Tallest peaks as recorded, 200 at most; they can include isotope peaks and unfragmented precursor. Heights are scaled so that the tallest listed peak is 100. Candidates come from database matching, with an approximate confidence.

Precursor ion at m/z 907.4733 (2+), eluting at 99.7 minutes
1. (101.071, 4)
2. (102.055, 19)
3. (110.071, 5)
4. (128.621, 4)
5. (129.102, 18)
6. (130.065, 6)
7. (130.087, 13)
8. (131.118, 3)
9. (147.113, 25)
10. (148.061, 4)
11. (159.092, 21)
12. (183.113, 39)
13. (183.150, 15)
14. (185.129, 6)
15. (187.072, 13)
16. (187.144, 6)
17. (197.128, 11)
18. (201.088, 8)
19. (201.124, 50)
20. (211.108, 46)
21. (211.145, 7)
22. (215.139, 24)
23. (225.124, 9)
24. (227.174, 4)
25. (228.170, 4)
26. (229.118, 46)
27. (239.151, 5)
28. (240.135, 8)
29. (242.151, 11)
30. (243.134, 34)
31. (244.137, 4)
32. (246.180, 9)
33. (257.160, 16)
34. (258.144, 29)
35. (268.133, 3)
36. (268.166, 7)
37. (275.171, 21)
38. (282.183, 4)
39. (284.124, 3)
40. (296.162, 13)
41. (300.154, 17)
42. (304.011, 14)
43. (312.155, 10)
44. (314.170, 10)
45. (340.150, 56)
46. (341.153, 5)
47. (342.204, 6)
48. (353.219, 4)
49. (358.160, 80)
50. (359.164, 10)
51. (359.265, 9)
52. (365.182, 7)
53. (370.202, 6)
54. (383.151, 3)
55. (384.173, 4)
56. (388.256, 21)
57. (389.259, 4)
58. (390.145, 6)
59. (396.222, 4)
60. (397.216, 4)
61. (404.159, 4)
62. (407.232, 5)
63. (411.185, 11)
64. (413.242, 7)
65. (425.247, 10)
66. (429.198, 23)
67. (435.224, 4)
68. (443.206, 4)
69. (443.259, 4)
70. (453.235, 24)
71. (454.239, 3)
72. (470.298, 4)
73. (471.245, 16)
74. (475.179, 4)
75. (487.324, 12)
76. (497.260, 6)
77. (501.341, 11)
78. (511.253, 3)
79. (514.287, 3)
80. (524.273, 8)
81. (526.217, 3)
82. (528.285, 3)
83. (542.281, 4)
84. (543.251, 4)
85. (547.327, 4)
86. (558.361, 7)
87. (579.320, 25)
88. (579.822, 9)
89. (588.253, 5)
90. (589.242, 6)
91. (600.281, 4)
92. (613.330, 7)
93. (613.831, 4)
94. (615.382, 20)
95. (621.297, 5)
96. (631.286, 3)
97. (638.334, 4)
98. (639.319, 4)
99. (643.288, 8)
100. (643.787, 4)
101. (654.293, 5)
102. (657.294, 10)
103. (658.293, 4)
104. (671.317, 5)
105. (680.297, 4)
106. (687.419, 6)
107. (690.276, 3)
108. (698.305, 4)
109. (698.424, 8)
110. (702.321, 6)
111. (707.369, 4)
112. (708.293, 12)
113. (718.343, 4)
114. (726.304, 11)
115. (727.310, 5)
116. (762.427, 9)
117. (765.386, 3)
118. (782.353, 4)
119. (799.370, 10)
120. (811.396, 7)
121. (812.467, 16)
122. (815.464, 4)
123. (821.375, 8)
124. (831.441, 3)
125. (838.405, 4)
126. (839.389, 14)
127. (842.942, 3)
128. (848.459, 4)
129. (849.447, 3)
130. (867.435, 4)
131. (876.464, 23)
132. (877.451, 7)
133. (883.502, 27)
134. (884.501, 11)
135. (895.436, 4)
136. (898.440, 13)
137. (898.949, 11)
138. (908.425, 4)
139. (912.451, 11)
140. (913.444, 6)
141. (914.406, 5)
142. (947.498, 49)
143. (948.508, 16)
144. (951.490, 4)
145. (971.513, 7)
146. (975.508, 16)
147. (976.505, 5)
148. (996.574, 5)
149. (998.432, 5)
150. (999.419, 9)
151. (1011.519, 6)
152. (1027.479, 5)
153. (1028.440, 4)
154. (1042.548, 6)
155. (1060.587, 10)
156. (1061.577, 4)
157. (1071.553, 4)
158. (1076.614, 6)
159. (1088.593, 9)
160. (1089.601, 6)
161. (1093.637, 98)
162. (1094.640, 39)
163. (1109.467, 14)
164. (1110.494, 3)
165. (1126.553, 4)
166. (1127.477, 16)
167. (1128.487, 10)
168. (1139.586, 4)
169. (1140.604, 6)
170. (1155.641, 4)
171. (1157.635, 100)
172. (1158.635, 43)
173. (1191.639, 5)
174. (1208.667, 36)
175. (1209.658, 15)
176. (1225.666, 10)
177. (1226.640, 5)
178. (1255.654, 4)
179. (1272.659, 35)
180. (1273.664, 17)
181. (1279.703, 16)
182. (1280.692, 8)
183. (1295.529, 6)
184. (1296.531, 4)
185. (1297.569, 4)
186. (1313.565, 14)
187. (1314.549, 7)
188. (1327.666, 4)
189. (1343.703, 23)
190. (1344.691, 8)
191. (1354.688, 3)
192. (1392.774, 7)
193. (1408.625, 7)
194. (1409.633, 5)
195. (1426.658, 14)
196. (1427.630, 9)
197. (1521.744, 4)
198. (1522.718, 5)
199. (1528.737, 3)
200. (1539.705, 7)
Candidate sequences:
1. EVELADPIANM(+15.99)GAQLVK (confidence 0.99)
PTMs: oxidation on M11; Chemical formula: C78H132N20O27S; Calculated monoisotopic mass: 1812.9292 Da; Precursor error: +1.6 ppm; Bonds covered: 14 of 16; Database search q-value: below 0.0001; Organism: Helicobacter cinaedi
Ion assignments:
mz,ion
147.113,y1
246.180,y2
359.265,y3
487.324,y4
558.361,y5
615.382,y6
876.464,y8
947.498,y9
1060.587,y10
1157.635,y11
579.320,y11^2+
1272.659,y12
1343.703,y13
229.118,b2
358.160,b3
471.245,b4
542.281,b5
129.102,y1-H2O
130.087,y1-NH3
228.170,y2-H2O
470.298,y4-NH3
698.424,y7-CH4SO
812.467,y8-CH4SO
883.502,y9-CH4SO
1093.637,y11-CH4SO
1140.604,y11-NH3
1208.667,y12-CH4SO
1279.703,y13-CH4SO
211.108,b2-H2O
340.150,b3-H2O
453.235,b4-H2O
524.273,b5-H2O
102.055,a1
201.124,a2
514.287,a5
183.150,int. PI-CO
185.129,int. LA
211.145,int. PI
215.139,int. EL-CO
225.124,int. EL-H2O
242.151,int. QL
243.134,int. EL
282.183,int. PIA
284.124,int. ADP
296.162,int. ELA-H2O
300.154,int. LAD
314.170,int. ELA
342.204,int. VEL
390.145,int. ANM(+15.99)G
396.222,int. PIAN
404.159,int. M(+15.99)GAQ
413.242,int. VELA
429.198,int. ELAD
600.281,int. PIANM(+15.99)G
101.071,immonium Q
244.137,int. EL 13C
341.153,b3-H2O 13C
359.164,b3 13C
454.239,b4-H2O 13C
579.822,y11^2+ 13C
884.501,y9-CH4SO 13C
948.508,y9 13C
1094.640,y11-CH4SO 13C
1158.635,y11 13C
1273.664,y12 13C
Probable co-eluting peptide: EGVDSTHLC(+57.02)QWLLQK/2 at m/z 907.45, with b2 187.072, y2 275.171, y3 388.256, y4 501.341, b6 589.242, y5 687.419, b7 726.304, b8 839.389, y7 975.508, b9 999.419, y8 1088.593, b10 1127.477, b11 1313.565

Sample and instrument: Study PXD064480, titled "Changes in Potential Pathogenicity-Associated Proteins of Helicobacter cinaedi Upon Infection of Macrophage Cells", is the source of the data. Sample species: Helicobacter cinaedi CCUG 18818 = ATCC BAA-847. The protease used was trypsin. Note that the instrument was Q Exactive HF.